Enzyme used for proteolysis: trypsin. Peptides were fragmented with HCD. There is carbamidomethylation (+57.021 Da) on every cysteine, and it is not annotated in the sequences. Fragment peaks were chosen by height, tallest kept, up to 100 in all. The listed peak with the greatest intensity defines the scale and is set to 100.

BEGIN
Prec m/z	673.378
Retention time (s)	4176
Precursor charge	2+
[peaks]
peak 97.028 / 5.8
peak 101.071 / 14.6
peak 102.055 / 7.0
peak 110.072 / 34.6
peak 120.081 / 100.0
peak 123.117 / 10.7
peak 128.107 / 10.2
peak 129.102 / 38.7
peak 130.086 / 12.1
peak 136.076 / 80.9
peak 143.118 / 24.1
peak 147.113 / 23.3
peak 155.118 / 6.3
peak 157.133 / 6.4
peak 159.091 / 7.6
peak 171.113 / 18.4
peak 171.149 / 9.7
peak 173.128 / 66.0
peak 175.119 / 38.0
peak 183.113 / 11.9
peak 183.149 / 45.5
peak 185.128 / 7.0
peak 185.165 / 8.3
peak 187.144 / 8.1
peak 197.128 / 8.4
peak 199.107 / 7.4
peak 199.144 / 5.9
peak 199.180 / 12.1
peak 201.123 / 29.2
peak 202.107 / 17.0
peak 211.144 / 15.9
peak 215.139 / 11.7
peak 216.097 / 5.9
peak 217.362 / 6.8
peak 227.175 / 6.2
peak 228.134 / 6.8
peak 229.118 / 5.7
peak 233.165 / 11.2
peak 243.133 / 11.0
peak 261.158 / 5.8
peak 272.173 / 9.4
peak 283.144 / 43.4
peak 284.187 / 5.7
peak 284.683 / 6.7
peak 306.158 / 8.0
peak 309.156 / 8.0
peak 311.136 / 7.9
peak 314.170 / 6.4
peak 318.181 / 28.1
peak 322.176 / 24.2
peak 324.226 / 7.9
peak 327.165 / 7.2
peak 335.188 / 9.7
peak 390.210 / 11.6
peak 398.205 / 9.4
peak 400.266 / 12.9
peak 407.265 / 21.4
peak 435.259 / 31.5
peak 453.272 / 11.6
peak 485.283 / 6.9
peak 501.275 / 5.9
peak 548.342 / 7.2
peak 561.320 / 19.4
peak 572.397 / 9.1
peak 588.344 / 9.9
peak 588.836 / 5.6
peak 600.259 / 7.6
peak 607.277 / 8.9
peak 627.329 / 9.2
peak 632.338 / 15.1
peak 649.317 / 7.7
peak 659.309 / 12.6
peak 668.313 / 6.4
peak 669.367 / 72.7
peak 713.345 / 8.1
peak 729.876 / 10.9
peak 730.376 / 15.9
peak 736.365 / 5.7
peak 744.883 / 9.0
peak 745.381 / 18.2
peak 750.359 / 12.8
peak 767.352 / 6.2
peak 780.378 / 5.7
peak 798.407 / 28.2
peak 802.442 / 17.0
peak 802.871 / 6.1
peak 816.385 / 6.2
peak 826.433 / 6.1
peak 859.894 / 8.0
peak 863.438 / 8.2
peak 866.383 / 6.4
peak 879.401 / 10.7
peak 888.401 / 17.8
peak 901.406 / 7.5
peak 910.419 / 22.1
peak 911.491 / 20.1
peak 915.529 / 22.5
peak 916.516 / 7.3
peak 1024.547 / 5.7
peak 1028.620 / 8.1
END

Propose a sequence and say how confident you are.
(pyro)-QLPILEPGDKPR (prob. 99%)

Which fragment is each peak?
101.071 Q immonium, 102.055 E immonium, 175.119 y1, 197.128 a2, 272.173 y2, 322.176 b3, 335.188 y6^2, 400.266 y3, 407.265 a4, 435.259 b4, 548.342 b5, 561.320 y10^2, 669.367 y6, 798.407 y7, 911.491 y8